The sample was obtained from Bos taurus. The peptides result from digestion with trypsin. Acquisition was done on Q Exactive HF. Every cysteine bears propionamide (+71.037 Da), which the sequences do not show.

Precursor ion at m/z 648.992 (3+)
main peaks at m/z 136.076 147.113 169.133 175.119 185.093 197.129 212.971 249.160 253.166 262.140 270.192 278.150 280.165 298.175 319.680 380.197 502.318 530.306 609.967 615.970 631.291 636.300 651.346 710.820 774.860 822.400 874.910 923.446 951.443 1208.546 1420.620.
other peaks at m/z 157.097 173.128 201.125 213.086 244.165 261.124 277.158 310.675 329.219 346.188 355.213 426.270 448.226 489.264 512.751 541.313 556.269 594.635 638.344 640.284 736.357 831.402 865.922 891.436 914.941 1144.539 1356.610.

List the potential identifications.
- VPSIKPN[+0.9840]AGEESVM[+15.9949]NLDK [highly likely]

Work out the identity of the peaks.
* 615.970 = y17+++
* 874.910 = y16++
* 822.400 = y7
* 147.113 = y1
* 710.820 = y13++
* 923.446 = y17++
* 1420.620 = y13
* 169.133 = a2
* 636.300 = y5
* 951.443 = y8
* 280.165 = internal PSI-H2O
* 1208.546 = y11
* 197.129 = b2
* 262.140 = y2
* 298.175 = internal PSI
* 774.860 = y14++
* 489.264 = y4
* 426.270 = internal PSIK
* 865.922 = y16-H2O++
* 914.941 = y17-NH3++
* 831.402 = y15++
* 1144.539 = y11-CH4SO
* 329.219 = internal SIK